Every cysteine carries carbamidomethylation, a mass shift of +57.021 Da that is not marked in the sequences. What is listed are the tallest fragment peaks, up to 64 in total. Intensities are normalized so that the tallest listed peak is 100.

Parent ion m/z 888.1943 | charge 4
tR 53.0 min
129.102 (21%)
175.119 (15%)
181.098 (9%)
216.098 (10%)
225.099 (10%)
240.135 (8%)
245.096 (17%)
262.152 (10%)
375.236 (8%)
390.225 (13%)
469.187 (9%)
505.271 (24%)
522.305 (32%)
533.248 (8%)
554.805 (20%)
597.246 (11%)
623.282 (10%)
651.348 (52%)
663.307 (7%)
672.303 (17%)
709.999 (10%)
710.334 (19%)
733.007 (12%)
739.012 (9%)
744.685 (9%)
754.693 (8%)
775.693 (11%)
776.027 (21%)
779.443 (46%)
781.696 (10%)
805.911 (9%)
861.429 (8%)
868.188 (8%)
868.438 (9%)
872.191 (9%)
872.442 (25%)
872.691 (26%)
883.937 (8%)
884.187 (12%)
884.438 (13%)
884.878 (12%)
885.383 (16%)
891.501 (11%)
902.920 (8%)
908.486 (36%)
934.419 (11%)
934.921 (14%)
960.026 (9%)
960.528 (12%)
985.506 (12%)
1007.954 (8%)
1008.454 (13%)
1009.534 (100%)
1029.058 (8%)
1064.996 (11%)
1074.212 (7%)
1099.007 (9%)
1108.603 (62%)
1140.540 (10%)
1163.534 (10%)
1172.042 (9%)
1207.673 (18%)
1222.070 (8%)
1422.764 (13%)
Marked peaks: 175.12 y1, 181.10 b2-CH4SO, 216.10 internal SQ, 225.10 internal SH, 245.10 b2, 262.15 y2, 375.24 y3, 390.23 y6++, 469.19 b4, 505.27 y8++, 522.31 y4, 533.25 b5-CH4SO, 554.81 y9++, 597.25 b5, 623.28 b16+++, 651.35 y5, 672.30 b17+++, 710.00 b18+++, 710.33 b18+++ 13C, 739.01 b19+++, 779.44 y6, 781.70 b20+++, 872.19 prec-CH4SO++++, 872.44 prec-CH4SO++++ 13C, 872.69 prec-CH4SO++++ 13C2, 883.94 prec-NH3++++, 884.19 prec-NH3++++ 13C, 884.44 prec-NH3++++ 13C2, 884.88 b15++, 885.38 b15++ 13C, 891.50 y15++, 908.49 y7, 934.42 b16++, 934.92 b16++ 13C, 960.03 y16++, 960.53 y16++ 13C, 1007.95 b17++, 1008.45 b17++ 13C, 1009.53 y8, 1099.01 b19-H2O++, 1108.60 y9, 1163.53 b20-NH3++, 1172.04 b20++, 1207.67 y10, 1422.76 y12
Candidate peptides:
#1 M[Oxidation]PSHQGAEQQQQQHHVFISQVVTEKEFLSR (high)
Precursor error: +7.4 ppm; Share of listed intensity explained: 81%; Bonds covered: 19 of 29; Protein: Protein transport protein Sec31A (SEC31A, O94979); Position in protein: 412-441; Taxon: Homo sapiens; Residues whose order the peaks leave open: M1-P2, S3-H4, G6-H14

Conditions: Taxon: Homo sapiens. Experimental condition: clinical group: histologically normal; time: fetal; material: liver; extract: basic reversed-phase peptide fractionation; method: basic reversed-phase fractionation, LTQ Orbitrap Elite; fraction: 32. The peptides come from proteins digested with trypsin. Note that fragmentation was by HCD.